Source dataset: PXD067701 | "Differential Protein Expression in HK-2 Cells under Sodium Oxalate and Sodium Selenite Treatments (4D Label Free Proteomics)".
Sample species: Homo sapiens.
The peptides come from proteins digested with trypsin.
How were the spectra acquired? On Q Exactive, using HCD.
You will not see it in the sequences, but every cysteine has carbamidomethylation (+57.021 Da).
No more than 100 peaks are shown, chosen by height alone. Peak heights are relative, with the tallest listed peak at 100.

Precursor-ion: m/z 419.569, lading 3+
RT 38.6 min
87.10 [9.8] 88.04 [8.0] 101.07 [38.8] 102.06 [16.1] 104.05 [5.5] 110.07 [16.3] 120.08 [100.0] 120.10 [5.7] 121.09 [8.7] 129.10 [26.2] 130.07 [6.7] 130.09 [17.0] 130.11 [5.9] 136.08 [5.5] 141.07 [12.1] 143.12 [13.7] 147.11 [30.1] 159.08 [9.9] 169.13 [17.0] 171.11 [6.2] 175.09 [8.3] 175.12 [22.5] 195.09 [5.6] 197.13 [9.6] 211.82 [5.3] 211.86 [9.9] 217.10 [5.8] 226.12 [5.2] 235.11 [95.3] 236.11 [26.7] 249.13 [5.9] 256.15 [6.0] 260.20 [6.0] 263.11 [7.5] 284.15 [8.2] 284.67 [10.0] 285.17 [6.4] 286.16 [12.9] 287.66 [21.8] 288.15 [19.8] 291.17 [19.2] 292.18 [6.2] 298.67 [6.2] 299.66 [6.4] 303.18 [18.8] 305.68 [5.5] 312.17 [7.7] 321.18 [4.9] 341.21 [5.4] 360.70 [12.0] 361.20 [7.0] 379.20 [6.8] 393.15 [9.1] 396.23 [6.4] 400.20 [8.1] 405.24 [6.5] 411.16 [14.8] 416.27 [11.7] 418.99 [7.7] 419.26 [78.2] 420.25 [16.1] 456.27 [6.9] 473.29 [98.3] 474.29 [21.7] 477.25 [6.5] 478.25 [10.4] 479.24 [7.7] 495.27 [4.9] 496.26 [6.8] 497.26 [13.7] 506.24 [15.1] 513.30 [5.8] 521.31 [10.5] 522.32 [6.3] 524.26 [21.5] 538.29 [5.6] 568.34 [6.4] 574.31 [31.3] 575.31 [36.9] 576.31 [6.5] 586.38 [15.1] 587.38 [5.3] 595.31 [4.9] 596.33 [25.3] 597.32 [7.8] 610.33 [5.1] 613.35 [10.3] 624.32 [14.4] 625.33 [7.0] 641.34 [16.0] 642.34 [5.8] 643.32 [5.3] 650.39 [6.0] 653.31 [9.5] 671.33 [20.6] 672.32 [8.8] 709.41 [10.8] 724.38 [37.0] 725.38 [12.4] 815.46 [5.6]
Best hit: ESHGIFLGLQR
Assignment confidence: 0.99
Share of listed intensity explained: 33%
Backbone bonds with an ion: 7 of 10
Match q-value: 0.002
Peptide ends: one end was not made by the enzyme
Fragment assignments: 101.07 (Imm-Q) | 102.06 (a1) | 110.07 (Imm-H) | 120.08 (Imm-F) | 121.09 (Imm-F isotope) | 175.12 (y1) | 286.16 (y2-NH3) | 303.18 (y2) | 393.15 (b4-H2O) | 411.16 (b4) | 416.27 (y3) | 456.27 (y4-NH3) | 473.29 (y4) | 474.29 (y4 isotope) | 506.24 (b5-H2O) | 524.26 (b5) | 586.38 (y5) | 587.38 (y5 isotope) | 653.31 (b6-H2O) | 671.33 (b6)